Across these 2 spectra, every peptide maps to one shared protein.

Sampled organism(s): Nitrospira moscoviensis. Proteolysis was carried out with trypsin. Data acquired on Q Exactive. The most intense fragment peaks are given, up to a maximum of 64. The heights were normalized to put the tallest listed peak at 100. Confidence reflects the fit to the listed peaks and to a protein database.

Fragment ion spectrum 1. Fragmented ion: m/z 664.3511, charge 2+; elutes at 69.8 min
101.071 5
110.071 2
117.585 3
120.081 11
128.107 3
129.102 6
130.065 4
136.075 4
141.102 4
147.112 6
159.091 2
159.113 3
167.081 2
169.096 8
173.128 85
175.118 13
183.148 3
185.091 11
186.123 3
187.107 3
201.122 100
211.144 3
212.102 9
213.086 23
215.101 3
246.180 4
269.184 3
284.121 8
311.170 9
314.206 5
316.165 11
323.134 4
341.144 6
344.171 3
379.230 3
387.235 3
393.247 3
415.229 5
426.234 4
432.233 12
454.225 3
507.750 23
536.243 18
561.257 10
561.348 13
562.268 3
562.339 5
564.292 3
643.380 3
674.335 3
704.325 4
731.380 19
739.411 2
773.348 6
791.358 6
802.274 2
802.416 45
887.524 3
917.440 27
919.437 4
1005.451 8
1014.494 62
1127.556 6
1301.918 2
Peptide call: TVLPDAGIEAWR - 0.99
Matched peaks: 201.122 is b2, 173.128 is a2, 1014.494 is y9, 802.416 is y7, 917.440 is y8, 507.750 is y9^2, 213.086 is int. PD, 731.380 is y6, 175.118 is y1, 432.233 is y3, 185.091 is int. PD-28, 284.121 is int. PDA, 341.144 is int. PDAG, 314.206 is b3, 454.225 is int. PDAGI, 183.148 is int. LP-28, 564.292 is y10^2, 344.171 is y2-17, 211.144 is int. LP, 393.247 is b4-18, 159.091 is imm W

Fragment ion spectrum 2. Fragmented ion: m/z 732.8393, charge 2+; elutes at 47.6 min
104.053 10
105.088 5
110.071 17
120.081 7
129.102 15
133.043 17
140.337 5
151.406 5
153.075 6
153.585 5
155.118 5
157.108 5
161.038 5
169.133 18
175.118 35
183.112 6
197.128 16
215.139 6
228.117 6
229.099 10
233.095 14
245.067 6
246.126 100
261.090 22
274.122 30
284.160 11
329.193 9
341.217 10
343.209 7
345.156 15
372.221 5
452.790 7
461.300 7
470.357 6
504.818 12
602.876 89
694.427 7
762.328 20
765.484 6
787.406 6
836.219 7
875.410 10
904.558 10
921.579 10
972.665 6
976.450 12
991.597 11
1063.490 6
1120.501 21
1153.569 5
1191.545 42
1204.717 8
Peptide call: C(cam)LAGSTIC(cam)C(cam)IGPR - 0.99
Matched peaks: 246.126 is a2, 1191.545 is y11, 175.118 is y1, 274.122 is b2, 1120.501 is y10, 762.328 is y6, 133.043 is a1, 345.156 is b3, 976.450 is y8, 875.410 is y7, 329.193 is y3, 1063.490 is y9, 157.108 is y1-18

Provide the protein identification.
uroporphyrinogen-III C-methyltransferase (hemD, A0A0K2GBE6).

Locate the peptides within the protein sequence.
CLAGSTICCIGPR (338-350), TVLPDAGIEAWR (419-430).

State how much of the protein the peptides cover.
That is 25 of 521 residues, so 5%.